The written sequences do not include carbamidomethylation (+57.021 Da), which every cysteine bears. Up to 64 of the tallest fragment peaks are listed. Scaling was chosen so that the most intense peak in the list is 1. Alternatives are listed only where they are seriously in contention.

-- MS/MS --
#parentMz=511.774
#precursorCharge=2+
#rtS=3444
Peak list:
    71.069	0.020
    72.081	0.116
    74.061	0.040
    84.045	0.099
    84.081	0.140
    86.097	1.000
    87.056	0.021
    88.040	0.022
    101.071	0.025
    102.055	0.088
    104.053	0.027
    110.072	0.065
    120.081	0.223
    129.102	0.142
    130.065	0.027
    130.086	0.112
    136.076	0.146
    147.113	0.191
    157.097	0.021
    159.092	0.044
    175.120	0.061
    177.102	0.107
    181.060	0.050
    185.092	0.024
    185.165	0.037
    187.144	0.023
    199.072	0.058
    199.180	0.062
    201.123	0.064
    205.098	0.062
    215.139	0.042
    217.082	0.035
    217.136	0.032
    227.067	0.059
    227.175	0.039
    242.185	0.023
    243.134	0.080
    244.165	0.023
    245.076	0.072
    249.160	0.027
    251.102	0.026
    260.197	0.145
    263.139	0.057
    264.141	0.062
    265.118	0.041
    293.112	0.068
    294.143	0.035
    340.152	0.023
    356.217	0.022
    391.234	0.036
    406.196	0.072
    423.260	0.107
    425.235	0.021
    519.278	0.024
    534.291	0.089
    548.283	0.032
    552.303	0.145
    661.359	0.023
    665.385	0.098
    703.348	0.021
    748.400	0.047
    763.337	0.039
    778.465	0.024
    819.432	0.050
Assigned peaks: 84.045 [imm E-H2O] | 84.081 [imm K-NH3] | 86.097 [imm L/I] | 88.040 [imm D] | 102.055 [a1+] | 129.102 [y1-H2O+] | 130.086 [y1-NH3+] | 136.076 [imm Y] | 147.113 [y1+] | 199.180 [int LI-CO] | 215.139 [int IE-CO] | 217.082 [a2+] | 227.067 [b2-H2O+] | 227.175 [int LI] | 242.185 [y2-H2O+] | 243.134 [int IE] | 245.076 [b2+] | 260.197 [y2+] | 265.118 [int EY-CO] | 293.112 [int EY] | 340.152 [b3-H2O+] | 356.217 [int LIE] | 406.196 [int IEY] | 423.260 [y3+] | 519.278 [int LIEY] | 534.291 [y4-H2O+] | 552.303 [y4+] | 665.385 [y5+] | 778.465 [y6+]
Matches:
1) EDLIEYLK, probability 99%
Mods: none; Matched intensity: 66%; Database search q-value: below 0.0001; Protein: Uncharacterized protein (JEQ12_009481, A0A6P7DPN1); Position in protein: 93-100; Order not shown by the fragments: E1-D2

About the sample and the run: Taxon: Ovis aries. Sample conditions: strain: hair sheep. The digest was prepared with trypsin. The data come from Q Exactive Plus.